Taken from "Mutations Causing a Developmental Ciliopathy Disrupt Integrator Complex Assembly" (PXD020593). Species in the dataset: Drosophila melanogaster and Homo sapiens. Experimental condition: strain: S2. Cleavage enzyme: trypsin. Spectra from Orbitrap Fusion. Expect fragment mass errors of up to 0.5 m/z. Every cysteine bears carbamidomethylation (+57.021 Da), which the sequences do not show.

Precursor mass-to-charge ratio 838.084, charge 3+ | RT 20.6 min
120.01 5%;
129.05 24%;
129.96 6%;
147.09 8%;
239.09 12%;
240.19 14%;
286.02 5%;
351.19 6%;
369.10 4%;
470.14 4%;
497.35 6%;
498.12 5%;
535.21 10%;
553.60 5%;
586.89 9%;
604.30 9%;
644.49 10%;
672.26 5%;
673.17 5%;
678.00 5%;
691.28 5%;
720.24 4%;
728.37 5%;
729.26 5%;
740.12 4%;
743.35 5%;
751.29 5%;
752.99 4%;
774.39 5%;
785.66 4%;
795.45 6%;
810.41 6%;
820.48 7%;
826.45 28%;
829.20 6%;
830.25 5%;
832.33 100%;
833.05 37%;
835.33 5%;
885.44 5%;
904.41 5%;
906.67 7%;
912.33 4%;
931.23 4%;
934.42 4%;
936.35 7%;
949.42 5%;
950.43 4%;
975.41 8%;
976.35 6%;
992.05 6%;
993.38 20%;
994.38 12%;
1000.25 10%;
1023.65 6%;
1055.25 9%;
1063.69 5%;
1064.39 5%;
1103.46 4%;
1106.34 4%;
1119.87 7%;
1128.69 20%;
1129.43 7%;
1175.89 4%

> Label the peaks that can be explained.
y1+ (147.09), y5+ (535.21), y6+ (672.26), y7+ (835.33), y8+ (936.35), y9+ (993.38), y11++ (604.30), y20++ (1128.69), b8+ (949.42), y9-H2O+ (975.41), b2-H2O+ (239.09), b3-NH3+ (369.10), b10-H2O++ (586.89), b11-H2O++ (644.49), y1-H2O+ or b2++ (129.05), y19-H2O++ or y19-NH3++ (1055.25), precursor-H2O+++ (832.33), F immonium (120.01), y9+ 13C (994.38)

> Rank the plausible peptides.
QKEETEGFKIDTLGTYHGMSLK (confidence 99%)

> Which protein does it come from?
Hyrax (hyx, Q9VHI1, Drosophila melanogaster), residues 301 to 322.